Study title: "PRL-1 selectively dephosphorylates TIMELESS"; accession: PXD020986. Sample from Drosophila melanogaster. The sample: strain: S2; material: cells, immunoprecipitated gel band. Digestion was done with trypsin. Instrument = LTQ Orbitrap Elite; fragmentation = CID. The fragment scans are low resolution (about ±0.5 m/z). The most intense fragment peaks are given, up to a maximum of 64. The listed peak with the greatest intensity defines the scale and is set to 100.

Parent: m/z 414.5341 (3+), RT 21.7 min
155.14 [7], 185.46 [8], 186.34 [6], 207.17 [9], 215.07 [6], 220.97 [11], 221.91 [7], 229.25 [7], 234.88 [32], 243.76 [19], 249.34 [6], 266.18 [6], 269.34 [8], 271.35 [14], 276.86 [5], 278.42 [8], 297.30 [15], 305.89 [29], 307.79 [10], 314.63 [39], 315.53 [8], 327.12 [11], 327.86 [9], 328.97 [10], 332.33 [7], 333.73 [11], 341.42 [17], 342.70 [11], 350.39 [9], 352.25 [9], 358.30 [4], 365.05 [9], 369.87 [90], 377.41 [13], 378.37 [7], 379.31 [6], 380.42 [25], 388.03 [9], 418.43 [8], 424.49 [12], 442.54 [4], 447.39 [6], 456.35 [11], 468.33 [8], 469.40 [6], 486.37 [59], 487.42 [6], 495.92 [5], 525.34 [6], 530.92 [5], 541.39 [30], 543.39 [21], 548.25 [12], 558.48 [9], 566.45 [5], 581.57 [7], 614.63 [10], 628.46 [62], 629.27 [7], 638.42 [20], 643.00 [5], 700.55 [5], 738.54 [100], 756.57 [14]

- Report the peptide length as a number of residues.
  The peptide is 12 residues long.

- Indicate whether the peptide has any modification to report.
  Yes, it is modified: carbamidomethylation on C10.

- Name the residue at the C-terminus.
  Lysine, i.e. K.

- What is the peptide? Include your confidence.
  1. KGQTAGASFC[+57.0215]SK, 0.98

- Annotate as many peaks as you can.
  243.76: b5 2+ | 271.35: y4 2+ | 297.30: b3-NH3 | 307.79: b7 2+ | 341.42: y6-H2O 2+ | 350.39: y6 2+ | 369.87: y7-H2O 2+ | 486.37: b5 | 487.42: b5 isotope | 541.39: y4 | 543.39: b6 | 628.46: y5 | 629.27: y5 isotope | 756.57: y7